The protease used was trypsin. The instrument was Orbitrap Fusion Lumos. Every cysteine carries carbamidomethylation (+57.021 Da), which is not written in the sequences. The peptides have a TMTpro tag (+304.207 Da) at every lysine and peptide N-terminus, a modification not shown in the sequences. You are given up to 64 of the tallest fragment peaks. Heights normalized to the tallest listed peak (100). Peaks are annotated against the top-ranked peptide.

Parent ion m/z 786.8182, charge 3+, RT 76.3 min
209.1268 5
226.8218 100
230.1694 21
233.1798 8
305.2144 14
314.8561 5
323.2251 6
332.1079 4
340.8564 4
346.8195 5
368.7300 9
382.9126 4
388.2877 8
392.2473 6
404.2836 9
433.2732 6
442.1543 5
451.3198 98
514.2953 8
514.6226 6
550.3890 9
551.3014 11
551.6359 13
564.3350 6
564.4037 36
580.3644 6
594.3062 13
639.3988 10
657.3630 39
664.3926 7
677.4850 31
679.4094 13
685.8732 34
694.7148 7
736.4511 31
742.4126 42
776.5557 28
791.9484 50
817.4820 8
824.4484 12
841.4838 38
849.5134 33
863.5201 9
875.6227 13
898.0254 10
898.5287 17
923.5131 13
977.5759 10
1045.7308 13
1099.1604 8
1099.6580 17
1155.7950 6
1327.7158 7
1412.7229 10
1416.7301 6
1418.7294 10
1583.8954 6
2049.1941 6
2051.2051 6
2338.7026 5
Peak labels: 305.2144 = whole tag; 392.2473 = b1+; 451.3198 = y1+; 564.3350 = b5++; 564.4037 = y2+; 594.3062 = b3+; 657.3630 = b7++; 677.4850 = y3+; 685.8732 = b8++; 742.4126 = b9++; 776.5557 = y4+; 791.9484 = b10++; 841.4838 = b11++; 875.6227 = y5+; 898.0254 = b12++; 898.5287 = b12++ iso1; 1045.7308 = y7+
Best match: SSDKTAN[Deamidated]GIVVLIK (98%)
Matched intensity: 50% | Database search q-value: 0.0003 | Protein: Large ribosomal subunit protein bL25 (rplY, Q6MJR4) | Location: 65-78 | Protein's organism: Bdellovibrio bacteriovorus | Neutral mass: 2357.433 Da